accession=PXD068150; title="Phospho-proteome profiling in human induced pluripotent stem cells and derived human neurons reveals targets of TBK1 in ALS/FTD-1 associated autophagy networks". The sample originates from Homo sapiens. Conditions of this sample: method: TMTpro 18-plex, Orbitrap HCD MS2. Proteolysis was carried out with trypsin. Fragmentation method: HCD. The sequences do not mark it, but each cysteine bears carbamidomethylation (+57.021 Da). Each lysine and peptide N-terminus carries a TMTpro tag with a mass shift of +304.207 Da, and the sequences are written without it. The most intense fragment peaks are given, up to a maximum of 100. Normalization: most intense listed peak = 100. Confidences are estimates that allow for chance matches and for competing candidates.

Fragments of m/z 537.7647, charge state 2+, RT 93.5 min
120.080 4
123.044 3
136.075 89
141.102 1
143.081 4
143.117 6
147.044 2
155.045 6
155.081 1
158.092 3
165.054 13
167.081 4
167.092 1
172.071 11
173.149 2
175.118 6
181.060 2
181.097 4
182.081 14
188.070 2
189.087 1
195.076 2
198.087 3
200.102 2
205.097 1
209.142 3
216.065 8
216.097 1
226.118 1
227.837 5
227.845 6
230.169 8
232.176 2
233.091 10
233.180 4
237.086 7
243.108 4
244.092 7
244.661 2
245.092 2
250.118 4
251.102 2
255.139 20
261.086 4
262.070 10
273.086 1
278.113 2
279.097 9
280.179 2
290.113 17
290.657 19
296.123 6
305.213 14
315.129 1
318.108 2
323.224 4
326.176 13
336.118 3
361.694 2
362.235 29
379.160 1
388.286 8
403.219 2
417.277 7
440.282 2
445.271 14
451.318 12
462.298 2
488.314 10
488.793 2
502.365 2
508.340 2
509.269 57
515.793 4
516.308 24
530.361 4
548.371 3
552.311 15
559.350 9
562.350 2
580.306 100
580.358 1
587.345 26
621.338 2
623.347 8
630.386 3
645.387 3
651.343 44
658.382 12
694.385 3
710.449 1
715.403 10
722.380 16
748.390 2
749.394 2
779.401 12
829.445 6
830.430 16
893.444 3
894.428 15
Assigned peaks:
ion	m/z
y1 +Y	182.081
y2 +N	296.123
b1 +G	362.235
b2 +M[Oxidation]	509.269
b3 +A	580.306
b4 +A	651.343
b5 +A	722.380
b6 +G	779.401
b7 +N	893.444
y2-H2O	278.113
y2-NH3	279.097
y3-NH3	336.118
b2-CH4SO	445.271
b3-CH4SO	516.308
b4-CH4SO	587.345
b5-CH4SO	658.382
b6-CH4SO	715.403
b7-CH4SO	829.445
a3	552.311
a4	623.347
a5	694.385
internal AA	143.081
internal GN	172.071
internal AAG	200.102
internal AGN	243.108
immonium Y	136.075
tag ion	305.213
Top candidate: GM[Oxidation]AAAGNY, probability 99%
Modifications: oxidation on M2
Formula: C39[13C]7H72N10[15N]2O15S
Calculated monoisotopic mass: 1073.5136 Da
Share of listed intensity explained: 60%
Protein: RNA-splicing ligase RtcB homolog (RTCB, Q9Y3I0)
Organism: Homo sapiens
Observed mass: 1073.515 Da
Specificity: one end was not made by the enzyme